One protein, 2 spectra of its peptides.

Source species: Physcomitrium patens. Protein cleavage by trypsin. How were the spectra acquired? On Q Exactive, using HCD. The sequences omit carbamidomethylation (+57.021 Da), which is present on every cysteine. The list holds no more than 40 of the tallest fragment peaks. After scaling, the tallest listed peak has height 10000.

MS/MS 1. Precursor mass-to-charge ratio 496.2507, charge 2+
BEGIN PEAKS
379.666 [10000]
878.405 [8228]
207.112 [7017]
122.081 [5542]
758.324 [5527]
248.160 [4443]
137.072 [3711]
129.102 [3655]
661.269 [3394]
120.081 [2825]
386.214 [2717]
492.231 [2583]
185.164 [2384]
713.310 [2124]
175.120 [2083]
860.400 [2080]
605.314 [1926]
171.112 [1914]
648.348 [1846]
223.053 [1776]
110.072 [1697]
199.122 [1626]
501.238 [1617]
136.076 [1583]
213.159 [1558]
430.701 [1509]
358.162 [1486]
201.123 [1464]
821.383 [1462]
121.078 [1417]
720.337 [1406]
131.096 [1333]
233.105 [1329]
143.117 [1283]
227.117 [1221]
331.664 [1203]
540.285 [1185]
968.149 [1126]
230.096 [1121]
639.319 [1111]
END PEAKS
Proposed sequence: IGTDIEDTK - near certain
Peak identities: 129.10 (y1-H2O), 143.12 (a2), 171.11 (b2), 248.16 (y2), 358.16 (internal DIE), 430.70 (y8-H2O 2+), 492.23 (y4), 605.31 (y5), 720.34 (y6), 821.38 (y7), 860.40 (y8-H2O), 878.41 (y8)

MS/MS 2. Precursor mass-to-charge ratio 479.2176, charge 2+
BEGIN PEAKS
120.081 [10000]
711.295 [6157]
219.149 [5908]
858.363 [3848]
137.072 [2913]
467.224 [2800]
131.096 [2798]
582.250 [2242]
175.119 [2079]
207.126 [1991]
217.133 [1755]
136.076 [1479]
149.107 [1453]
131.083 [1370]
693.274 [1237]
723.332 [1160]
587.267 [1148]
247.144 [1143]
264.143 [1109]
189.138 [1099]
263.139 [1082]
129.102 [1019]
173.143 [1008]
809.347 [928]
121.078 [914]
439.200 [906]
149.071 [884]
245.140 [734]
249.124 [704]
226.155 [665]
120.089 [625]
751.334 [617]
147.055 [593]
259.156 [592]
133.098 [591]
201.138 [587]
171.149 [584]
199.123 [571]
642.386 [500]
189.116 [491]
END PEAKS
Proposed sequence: VFEDYER - near certain
Peak identities: 120.08 (Imm-F), 136.08 (Imm-Y), 175.12 (y1), 219.15 (a2), 247.14 (b2), 467.22 (y3), 582.25 (y4), 711.30 (y5), 858.36 (y6)

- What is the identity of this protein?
  Farnesyl diphosphate synthase (LOC112276317, A9SPQ1).

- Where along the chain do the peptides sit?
  IGTDIEDTK (265-273), VFEDYER (320-326).

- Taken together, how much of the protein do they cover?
  Sequence coverage: 16/360 residues, 4%.